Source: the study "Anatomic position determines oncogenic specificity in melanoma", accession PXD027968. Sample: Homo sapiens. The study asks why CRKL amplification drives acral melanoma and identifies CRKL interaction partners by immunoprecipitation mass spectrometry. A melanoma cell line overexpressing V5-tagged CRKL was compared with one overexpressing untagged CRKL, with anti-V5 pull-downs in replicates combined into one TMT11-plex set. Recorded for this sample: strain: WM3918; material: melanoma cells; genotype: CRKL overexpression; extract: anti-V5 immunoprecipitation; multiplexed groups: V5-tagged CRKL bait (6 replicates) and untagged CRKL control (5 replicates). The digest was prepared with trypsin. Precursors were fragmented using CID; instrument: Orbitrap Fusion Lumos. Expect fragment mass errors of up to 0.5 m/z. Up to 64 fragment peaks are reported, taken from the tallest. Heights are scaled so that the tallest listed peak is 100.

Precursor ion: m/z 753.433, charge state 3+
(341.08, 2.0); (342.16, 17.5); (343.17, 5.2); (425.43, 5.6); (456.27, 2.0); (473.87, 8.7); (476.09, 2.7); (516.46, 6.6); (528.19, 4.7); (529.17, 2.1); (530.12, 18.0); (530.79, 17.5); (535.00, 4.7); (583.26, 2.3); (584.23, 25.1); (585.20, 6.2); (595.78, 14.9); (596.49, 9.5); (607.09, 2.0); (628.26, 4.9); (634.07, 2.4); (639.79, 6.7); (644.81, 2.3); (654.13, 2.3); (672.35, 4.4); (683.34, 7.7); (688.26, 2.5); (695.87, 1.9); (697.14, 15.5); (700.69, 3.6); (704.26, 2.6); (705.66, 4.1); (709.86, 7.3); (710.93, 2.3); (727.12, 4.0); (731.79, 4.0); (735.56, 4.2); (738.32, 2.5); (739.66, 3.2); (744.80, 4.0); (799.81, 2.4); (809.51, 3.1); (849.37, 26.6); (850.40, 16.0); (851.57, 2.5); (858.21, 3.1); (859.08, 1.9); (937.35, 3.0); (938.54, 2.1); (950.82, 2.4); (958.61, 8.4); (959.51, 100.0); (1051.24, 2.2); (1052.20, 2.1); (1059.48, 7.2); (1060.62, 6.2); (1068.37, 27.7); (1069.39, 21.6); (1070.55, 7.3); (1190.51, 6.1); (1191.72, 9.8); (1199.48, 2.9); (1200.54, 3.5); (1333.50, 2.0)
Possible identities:
1) (tmt)-LLQPPAPIMPLDTNWPLL (0.99)
Modified residues: a TMT 6/10/11-plex tag on the N-terminus; Elemental formula: C105[13C]4H173N22[15N]O26S; Explained intensity: 61%; Bonds covered: 9 of 17; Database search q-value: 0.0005; Protein: Coatomer subunit alpha (COPA, P53621); Position in protein: 794-811; Taxon: Homo sapiens; Precursor neutral mass: 2257.277 Da; Peptide ends: one end was not made by the enzyme; Residues the ladder does not order: L1-L2, P4-A6, P10-L11, D12-N14, P16-L18
Fragment matches:
- 342.16: y3
- 456.27: b2
- 473.87: b7 2+
- 528.19: y4
- 529.17: y4 M+1
- 530.12: b8 2+
- 584.23: b3
- 585.20: b3 M+1
- 595.78: b9 2+
- 799.81: b13-H2O 2+
- 849.37: b6
- 850.40: b6 M+1
- 858.21: y7
- 859.08: y7 M+1
- 959.51: b15 2+
- 1059.48: b8
- 1068.37: y9
- 1069.39: y9 M+1
- 1190.51: b9
- 1199.48: y10